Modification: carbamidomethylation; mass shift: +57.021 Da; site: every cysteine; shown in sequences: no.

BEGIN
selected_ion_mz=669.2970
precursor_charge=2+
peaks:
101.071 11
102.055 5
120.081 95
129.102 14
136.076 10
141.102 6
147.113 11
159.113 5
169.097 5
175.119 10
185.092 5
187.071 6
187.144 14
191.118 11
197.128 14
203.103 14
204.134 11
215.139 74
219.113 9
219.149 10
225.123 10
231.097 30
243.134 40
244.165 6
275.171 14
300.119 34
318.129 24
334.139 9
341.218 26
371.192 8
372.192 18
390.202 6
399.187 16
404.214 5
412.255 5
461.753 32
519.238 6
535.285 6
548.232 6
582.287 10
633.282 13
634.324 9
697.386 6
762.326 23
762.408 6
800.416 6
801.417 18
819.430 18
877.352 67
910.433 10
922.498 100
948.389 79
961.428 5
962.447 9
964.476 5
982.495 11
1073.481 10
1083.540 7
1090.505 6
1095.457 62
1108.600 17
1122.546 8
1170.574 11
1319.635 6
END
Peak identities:
y1: 147.11
y2: 204.13
y3: 275.17
y4: 404.21
y5: 519.24
y6: 633.28
y7: 762.33
y8: 877.35
y9: 948.39
y10: 1095.46
y10^2: 548.23
b2: 243.13
b3: 390.20
y1-H2O: 129.10
b2-H2O: 225.12
b3-H2O: 372.19
a1: 102.06
a2: 215.14
int. AD: 187.07
int. FA-CO: 191.12
int. FA: 219.11
int. FAD: 334.14
imm(F): 120.08
What it could be: {"ELFADENDEAGK": "99%"}
Explained intensity: 51%
Backbone bonds with an ion: 10 of 11
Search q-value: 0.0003
Measured neutral mass: 1336.579 Da

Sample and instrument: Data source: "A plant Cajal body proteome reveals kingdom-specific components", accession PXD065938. The material is from Nicotiana benthamiana. Conditions of this sample: material: leaf nuclear fractions and isolated Cajal bodies; extract: fluorescence-activated sorted nuclei and particles, crosslink reversed; method: label-free, Orbitrap Exploris 480, top20 HCD; pooled peak list. The digest was prepared with trypsin. Fragment peaks have been charge-reduced to 1+ wherever their charge could be determined.